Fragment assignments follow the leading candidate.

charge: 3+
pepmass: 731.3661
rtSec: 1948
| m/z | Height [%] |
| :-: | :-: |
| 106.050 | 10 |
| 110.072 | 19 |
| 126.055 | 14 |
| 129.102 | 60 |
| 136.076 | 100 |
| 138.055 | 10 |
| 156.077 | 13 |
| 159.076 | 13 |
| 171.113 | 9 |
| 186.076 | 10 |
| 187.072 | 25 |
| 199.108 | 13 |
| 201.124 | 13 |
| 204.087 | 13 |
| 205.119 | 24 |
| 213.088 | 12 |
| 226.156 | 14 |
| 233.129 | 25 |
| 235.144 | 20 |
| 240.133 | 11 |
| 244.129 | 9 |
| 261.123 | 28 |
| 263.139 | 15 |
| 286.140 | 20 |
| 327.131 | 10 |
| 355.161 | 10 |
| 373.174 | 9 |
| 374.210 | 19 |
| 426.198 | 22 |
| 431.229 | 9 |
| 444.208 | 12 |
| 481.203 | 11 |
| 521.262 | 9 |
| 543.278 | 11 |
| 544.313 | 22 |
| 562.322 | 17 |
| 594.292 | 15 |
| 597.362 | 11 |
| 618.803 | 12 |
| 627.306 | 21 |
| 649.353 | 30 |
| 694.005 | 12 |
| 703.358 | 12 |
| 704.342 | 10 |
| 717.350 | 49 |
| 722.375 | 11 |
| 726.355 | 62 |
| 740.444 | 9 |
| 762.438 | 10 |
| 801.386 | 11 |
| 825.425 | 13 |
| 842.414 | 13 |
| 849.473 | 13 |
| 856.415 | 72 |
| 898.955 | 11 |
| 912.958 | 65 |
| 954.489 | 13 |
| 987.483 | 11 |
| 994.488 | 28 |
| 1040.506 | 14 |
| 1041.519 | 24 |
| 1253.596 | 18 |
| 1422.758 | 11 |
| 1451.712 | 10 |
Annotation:
| m/z | ion |
|---|---|
| 106.050 | y1 +S |
| 205.119 | y2 +V |
| 226.156 | b2 +PK |
| 1041.519 | b10 |
| 521.262 | b10++ |
| 1253.596 | b12 +PD |
| 627.306 | b12++ |
| 1451.712 | b14 +PT |
| 726.355 | b14++ |
| 856.415 | b16++ +PY |
| 912.958 | b17++ +L |
| 994.488 | b18++ +Y |
| 717.350 | b14-H2O++ |
| 159.076 | internal SA |
| 171.113 | internal PT-CO |
| 187.072 | internal GE |
| 199.108 | internal PT |
| 213.088 | internal DP |
| 233.129 | internal PY-CO |
| 235.144 | internal YV-CO |
| 261.123 | internal PY |
| 263.139 | internal YV |
| 374.210 | internal PYL |
| 136.076 | immonium Y |
Sequence: PKVEKSAGEDPDPTPYLYVS [secure]
Mods: none; Formula: C99H150N22O34; Theoretical neutral mass: 2191.0685 Da; Precursor mass error: +3.6 ppm; Backbone bonds with an ion: 8 of 19; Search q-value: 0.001; Source protein: Myosin heavy chain, muscle-like isoform X2 (LOC103524328, A0A3Q0JLG5); Location: 2-21; Measured neutral mass: 2191.076 Da; Order taken from the database: P1-K2, V3-D10, P11-D12, P13-T14, P15-Y16

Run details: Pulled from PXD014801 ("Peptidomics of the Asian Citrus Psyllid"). The analysed material came from Diaphorina citri. The peptides went into the measurement without being digested by a protease. Instrument of acquisition: Orbitrap Fusion Lumos.